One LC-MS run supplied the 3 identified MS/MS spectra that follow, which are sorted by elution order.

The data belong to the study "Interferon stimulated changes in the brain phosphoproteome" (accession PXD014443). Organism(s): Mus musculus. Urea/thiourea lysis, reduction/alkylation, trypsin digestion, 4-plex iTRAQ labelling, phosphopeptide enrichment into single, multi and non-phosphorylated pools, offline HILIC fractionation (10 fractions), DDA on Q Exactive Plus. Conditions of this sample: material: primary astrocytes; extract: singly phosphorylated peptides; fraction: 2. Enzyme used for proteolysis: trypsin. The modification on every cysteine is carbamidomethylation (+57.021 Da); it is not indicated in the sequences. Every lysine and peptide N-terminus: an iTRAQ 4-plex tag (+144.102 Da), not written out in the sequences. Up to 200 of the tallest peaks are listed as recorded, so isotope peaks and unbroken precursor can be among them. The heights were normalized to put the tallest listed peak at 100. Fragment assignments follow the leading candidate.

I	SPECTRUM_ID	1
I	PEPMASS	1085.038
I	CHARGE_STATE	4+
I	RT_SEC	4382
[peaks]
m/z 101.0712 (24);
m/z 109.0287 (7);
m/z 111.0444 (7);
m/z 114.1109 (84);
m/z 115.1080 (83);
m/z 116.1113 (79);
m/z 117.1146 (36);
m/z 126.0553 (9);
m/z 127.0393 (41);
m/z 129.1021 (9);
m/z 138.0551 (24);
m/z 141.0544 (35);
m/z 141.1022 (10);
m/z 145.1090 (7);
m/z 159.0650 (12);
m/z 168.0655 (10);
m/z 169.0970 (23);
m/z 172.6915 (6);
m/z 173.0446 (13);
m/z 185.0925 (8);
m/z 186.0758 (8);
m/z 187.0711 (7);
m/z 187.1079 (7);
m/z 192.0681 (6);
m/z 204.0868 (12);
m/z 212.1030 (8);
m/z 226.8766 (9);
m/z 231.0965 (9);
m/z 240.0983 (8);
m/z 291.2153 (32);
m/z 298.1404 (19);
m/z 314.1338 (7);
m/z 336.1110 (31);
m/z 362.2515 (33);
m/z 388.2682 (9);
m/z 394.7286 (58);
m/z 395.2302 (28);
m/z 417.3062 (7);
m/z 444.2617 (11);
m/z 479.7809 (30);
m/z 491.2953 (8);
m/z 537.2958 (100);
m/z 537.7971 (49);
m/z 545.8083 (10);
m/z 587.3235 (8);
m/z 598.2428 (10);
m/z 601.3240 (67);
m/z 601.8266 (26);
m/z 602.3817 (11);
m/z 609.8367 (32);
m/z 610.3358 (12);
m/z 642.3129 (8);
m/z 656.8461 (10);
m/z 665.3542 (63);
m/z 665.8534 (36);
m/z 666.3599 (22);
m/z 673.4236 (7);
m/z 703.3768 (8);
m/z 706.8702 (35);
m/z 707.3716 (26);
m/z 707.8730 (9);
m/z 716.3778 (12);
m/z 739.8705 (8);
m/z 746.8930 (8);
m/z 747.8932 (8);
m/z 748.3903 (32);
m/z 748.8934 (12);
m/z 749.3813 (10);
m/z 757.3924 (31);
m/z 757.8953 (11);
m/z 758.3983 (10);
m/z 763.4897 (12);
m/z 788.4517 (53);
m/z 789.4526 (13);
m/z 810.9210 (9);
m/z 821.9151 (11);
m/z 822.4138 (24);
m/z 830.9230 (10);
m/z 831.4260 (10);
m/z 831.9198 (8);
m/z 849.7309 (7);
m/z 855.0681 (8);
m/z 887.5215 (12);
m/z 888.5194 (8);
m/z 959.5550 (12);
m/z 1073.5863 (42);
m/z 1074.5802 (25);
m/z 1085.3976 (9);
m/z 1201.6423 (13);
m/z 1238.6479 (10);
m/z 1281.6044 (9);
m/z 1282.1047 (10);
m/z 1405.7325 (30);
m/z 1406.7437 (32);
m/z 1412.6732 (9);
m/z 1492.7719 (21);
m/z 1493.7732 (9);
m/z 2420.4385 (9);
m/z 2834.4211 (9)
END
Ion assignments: y1 = 291.22; y2 = 362.25; y3 = 491.30; y4 = 763.49; y10 = 1405.73; y10(2+) = 703.38; y11 = 1492.77; y11(2+) = 746.89; y12(2+) = 810.92; y21(2+) = 1281.60; b3 = 602.38; b4 = 673.42; b5 = 788.45; b5(2+) = 394.73; b6 = 887.52; b6(2+) = 444.26; b7(2+) = 479.78; b8 = 1073.59; b8(2+) = 537.30; b9 = 1201.64; b9(2+) = 601.32; b10(2+) = 665.35; b13(2+) = 830.92; b10-NH3(2+) = 656.85; b11-H2O(2+) = 706.87; b12-H2O(2+) = 757.39; b13-H2O(2+) = 821.92; b13-NH3(2+) = 822.41; PA-CO internal = 141.10; PA internal = 169.10; SP internal = 185.09; AD internal = 187.07; TE internal = 231.10; PAE internal = 298.14; KQAD internal = 587.32; PAENGE internal = 598.24; immonium Q = 101.07; tag ion = 145.11; reporter ion = 114.11; reporter ion = 115.11; reporter ion = 116.11; reporter ion = 117.11; b5(2+) isotope = 395.23; b8(2+) isotope = 537.80; b9(2+) isotope = 601.83; b10(2+) isotope = 665.85; b10(2+) 2nd isotope = 666.36; b11-H2O(2+) isotope = 707.37; b11-H2O(2+) 2nd isotope = 707.87; b12-H2O(2+) isotope = 757.90; b12-H2O(2+) 2nd isotope = 758.40; b5 isotope = 789.45; b13(2+) isotope = 831.43; b6 isotope = 888.52; b8 isotope = 1074.58; y21(2+) isotope = 1282.10; y10 isotope = 1406.74; y11 isotope = 1493.77
Best candidate: GKQADVADQQTTELPAENGETENQSPASEEEKEAK as its M+2 isotope (confidence 85%); or GKQADVADQQTTELPAEN(+0.98)GETENQSPASEEEKEAK as its M+1 isotope (confidence 10%)
The extra dalton could be deamidation or an isotope peak.
Modified residues: only the fixed ones; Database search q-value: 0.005

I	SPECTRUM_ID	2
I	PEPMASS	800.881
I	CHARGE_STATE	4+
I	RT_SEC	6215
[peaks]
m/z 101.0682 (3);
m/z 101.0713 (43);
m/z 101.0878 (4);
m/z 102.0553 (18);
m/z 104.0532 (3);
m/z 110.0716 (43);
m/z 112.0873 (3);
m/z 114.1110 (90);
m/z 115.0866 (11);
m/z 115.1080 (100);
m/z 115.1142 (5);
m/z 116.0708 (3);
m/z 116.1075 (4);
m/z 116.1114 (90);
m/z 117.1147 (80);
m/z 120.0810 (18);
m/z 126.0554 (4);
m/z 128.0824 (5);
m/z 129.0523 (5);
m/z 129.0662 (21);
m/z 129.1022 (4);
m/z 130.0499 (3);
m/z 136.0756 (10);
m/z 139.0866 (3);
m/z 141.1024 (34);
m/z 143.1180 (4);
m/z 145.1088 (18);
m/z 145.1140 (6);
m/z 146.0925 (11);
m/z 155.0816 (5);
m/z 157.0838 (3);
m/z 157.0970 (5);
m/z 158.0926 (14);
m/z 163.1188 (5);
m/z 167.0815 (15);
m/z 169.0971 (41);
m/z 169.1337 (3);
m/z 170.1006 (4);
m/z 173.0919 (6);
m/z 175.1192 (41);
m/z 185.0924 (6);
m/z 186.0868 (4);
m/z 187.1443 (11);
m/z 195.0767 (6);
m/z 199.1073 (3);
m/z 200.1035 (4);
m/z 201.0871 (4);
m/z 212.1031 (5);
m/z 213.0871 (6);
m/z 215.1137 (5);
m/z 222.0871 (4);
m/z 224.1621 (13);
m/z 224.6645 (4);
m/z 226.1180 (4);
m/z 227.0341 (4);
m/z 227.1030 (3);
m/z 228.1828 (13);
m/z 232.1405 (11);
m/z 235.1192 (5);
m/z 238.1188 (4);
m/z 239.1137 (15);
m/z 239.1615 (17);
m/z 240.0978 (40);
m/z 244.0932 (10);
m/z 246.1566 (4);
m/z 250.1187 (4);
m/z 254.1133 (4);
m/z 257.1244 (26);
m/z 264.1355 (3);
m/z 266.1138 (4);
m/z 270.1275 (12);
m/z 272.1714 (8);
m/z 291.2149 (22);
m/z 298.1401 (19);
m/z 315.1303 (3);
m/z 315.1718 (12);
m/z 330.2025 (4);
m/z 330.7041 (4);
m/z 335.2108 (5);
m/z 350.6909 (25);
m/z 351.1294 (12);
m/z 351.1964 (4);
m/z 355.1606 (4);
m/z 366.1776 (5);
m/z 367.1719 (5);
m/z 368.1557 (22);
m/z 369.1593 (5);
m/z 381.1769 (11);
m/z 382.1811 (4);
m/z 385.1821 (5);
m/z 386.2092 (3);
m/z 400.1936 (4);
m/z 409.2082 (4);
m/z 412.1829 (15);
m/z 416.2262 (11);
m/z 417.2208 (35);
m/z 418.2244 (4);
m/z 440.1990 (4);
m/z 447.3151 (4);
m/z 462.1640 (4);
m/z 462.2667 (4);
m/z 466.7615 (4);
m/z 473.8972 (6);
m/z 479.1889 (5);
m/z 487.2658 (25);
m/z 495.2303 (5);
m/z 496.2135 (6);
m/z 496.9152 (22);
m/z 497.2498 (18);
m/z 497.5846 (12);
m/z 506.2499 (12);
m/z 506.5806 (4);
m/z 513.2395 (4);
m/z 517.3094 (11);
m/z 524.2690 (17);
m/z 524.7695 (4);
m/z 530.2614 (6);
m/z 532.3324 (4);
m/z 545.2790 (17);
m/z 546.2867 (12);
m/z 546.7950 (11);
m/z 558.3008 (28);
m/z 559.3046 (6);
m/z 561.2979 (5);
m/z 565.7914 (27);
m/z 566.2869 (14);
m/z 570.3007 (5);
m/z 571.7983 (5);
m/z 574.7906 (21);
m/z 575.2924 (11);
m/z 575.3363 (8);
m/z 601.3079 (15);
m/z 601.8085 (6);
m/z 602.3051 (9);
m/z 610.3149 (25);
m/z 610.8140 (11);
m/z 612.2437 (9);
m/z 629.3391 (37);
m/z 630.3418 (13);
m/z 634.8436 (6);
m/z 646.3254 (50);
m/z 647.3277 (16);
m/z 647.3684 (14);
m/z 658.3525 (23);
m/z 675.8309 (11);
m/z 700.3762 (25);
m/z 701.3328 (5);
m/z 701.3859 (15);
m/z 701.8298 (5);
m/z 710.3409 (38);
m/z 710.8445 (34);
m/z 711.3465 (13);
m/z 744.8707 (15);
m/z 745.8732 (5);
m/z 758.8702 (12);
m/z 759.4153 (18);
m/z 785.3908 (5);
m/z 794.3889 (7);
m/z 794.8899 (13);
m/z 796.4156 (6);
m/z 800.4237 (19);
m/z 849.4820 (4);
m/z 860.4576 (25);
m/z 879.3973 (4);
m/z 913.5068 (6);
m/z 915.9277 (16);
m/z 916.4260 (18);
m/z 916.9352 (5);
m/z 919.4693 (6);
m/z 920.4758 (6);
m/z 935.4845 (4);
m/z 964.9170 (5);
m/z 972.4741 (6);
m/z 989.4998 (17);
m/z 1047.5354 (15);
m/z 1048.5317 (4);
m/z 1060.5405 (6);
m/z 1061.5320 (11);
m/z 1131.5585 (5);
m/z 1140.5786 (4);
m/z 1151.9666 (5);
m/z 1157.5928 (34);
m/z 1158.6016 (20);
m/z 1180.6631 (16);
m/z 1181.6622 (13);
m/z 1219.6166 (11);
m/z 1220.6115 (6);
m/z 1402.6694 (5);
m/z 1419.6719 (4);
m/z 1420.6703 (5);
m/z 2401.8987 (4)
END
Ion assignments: y1 = 175.12; y2 = 232.14; y4 = 417.22; y5 = 545.28; y6 = 646.33; y7 = 759.42; y8 = 860.46; y9 = 989.50; y10 = 1060.54; y11 = 1157.59; b2 = 532.33; b6 = 919.47; b7 = 1047.54; b7(2+) = 524.27; b8(2+) = 574.79; b9 = 1219.62; b9(2+) = 610.31; b10(2+) = 675.83; b16(2+) = 964.92; y1-NH3 = 158.09; y2-NH3 = 215.11; y4-NH3 = 400.19; y9-NH3 = 972.47; b8-NH3 = 1131.56; b8-H2O(2+) = 565.79; b9-H2O(2+) = 601.31; b11-H3PO4 = 1419.67; b11-H3PO4(2+) = 710.34; b12-H3PO4(2+) = 758.87; b13-H3PO4(2+) = 794.39; b16-H3PO4(2+) = 915.93; AAG internal = 200.10; AGD internal = 244.09; PAE internal = 298.14; AAGD internal = 315.13; PAAGD internal = 412.18; immonium Q = 101.07; immonium E = 102.06; immonium M = 104.05; immonium R-NH3 = 112.09; tag ion = 145.11; reporter ion = 114.11; reporter ion = 115.11; reporter ion = 115.11; reporter ion = 116.11; reporter ion = 116.11; reporter ion = 117.11; y4 isotope = 418.22; b7(2+) isotope = 524.77; y5 isotope = 546.29; b8(2+) isotope = 575.29; b9-H2O(2+) isotope = 601.81; b9-H2O(2+) 2nd isotope = 602.31; b9(2+) isotope = 610.81; y6 isotope = 647.33; b11-H3PO4(2+) isotope = 710.84; b11-H3PO4(2+) 2nd isotope = 711.35; b13-H3PO4(2+) isotope = 794.89; b16-H3PO4(2+) isotope = 916.43; b16-H3PO4(2+) 2nd isotope = 916.94; b6 isotope = 920.48; b7 isotope = 1048.53; y11 isotope = 1158.60; b9 isotope = 1220.61; b11-H3PO4 isotope = 1420.67
Best candidate: DKDSGQQTAMS(+79.97)PAAGDLPAETLTQGQGR as its M+2 isotope (confidence 99%)
Modified residues: phosphorylation on S11; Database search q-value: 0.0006

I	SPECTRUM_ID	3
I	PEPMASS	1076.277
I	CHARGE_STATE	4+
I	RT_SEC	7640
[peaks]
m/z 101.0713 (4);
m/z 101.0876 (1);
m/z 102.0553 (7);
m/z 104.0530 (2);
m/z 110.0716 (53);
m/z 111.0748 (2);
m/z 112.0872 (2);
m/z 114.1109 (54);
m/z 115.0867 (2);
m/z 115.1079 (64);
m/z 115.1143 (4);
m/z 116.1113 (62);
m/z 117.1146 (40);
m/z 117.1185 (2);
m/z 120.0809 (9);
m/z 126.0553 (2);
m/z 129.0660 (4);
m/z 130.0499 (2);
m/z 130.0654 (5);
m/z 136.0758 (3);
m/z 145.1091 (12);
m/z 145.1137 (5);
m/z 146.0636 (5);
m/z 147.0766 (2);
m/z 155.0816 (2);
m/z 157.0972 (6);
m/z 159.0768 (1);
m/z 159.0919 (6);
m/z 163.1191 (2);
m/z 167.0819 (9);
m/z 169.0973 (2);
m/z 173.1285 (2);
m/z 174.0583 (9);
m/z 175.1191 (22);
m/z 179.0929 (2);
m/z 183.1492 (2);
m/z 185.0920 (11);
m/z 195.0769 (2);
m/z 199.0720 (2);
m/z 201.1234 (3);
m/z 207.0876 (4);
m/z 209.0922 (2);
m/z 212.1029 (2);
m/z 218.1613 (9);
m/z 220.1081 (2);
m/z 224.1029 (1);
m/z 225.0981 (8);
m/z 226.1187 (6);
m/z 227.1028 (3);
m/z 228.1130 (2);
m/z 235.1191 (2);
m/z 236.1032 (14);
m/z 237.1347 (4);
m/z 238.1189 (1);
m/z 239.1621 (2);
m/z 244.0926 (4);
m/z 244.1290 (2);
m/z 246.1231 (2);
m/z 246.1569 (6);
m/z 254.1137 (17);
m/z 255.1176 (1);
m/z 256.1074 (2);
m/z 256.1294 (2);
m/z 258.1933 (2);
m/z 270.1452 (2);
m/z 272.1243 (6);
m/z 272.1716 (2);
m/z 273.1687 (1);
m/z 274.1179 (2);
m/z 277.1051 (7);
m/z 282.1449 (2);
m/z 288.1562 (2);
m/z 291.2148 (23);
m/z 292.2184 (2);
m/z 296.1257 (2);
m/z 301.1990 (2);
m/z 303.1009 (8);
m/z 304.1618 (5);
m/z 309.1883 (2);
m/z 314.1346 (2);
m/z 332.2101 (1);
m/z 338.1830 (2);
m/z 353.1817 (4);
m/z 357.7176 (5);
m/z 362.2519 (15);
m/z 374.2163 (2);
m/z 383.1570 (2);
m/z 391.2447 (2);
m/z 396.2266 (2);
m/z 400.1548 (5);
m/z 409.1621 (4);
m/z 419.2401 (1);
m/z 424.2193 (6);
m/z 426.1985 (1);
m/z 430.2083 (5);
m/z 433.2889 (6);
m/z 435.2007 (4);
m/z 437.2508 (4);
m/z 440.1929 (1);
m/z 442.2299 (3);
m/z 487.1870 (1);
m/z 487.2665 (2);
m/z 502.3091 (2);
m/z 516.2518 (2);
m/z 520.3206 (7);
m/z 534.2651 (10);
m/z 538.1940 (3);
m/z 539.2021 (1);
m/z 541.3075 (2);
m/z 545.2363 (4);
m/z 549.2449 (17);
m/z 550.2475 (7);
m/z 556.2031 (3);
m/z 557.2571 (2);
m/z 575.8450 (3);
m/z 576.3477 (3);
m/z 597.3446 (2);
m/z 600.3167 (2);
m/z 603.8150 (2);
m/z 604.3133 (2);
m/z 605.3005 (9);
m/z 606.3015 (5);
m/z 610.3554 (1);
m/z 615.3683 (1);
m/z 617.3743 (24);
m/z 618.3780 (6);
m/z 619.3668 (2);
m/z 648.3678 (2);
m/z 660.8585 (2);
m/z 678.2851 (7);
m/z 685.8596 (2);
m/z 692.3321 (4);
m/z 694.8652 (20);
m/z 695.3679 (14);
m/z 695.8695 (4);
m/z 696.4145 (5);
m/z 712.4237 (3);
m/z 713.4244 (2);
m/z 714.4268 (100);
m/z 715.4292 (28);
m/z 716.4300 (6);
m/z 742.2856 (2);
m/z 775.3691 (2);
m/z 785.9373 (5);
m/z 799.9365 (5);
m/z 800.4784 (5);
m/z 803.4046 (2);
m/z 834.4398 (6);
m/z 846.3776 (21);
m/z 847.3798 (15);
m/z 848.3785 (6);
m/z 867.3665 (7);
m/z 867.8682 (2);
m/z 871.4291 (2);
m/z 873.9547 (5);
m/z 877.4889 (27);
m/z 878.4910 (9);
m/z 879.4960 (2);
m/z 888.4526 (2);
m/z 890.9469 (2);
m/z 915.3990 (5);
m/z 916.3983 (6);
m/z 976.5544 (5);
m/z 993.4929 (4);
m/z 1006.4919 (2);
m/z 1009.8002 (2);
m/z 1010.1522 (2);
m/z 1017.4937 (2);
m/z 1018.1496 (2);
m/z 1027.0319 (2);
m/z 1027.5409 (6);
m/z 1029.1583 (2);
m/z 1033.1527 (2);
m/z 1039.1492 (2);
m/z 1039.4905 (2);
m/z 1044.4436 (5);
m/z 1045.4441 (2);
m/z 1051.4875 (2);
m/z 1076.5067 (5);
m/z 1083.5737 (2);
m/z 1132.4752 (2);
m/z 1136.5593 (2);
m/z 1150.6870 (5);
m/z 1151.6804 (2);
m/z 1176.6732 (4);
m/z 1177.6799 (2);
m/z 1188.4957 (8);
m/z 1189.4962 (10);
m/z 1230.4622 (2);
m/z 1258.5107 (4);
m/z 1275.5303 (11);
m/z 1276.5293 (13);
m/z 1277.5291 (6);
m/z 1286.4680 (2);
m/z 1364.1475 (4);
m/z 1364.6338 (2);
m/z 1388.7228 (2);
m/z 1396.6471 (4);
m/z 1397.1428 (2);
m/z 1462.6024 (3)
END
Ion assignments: y1 = 291.21; y2 = 362.25; y3 = 433.29; y4 = 520.32; y5 = 617.37; y5(2+) = 309.19; y6 = 714.43; y6(2+) = 357.72; y7 = 877.49; y8 = 976.55; y10 = 1176.67; b1 = 246.16; b4 = 534.27; b5 = 605.30; b6 = 692.33; b9 = 993.49; b11(2+) = 603.82; y4-H2O = 502.31; y6-H2O = 696.41; y11-H2O(2+) = 648.37; b4-H2O = 516.25; b7-H2O = 775.37; b8-H2O = 888.45; b13-H3PO4 = 1388.72; b13-H3PO4(2+) = 694.87; b15-H3PO4(2+) = 799.94; a1 = 218.16; PS-CO internal = 157.10; AS internal = 159.08; PS-H2O internal = 167.08; IS-CO internal = 173.13; PS internal = 185.09; IS internal = 201.12; HS-H2O internal = 207.09; HS internal = 225.10; VH internal = 237.13; PSA-H2O internal = 238.12; QD internal = 244.09; PSA internal = 256.13; GDV internal = 272.12; PPS internal = 282.14; HSL internal = 338.18; PPSA internal = 353.18; PPSAA internal = 424.22; VHSL internal = 437.25; immonium Q = 101.07; immonium E = 102.06; immonium M = 104.05; immonium H = 110.07; immonium R-NH3 = 112.09; immonium Y = 136.08; tag ion = 145.11; reporter ion = 114.11; reporter ion = 115.11; reporter ion = 115.11; reporter ion = 116.11; reporter ion = 117.11; reporter ion = 117.12; immonium H isotope = 111.07; y1 isotope = 292.22; b11(2+) isotope = 604.31; b5 isotope = 606.30; y5 isotope = 618.38; b13-H3PO4(2+) isotope = 695.37; b13-H3PO4(2+) 2nd isotope = 695.87; y6 isotope = 715.43; y6 2nd isotope = 716.43; y7 isotope = 878.49; y7 2nd isotope = 879.50; y10 isotope = 1177.68
Best candidate: TSSNASTISGRLS(+79.97)PIM(+15.99)TEQDDLGDGDVHSLVYPPSAAK as its M+1 isotope (confidence 85%)
Modified residues: phosphorylation on S13 and oxidation on M16; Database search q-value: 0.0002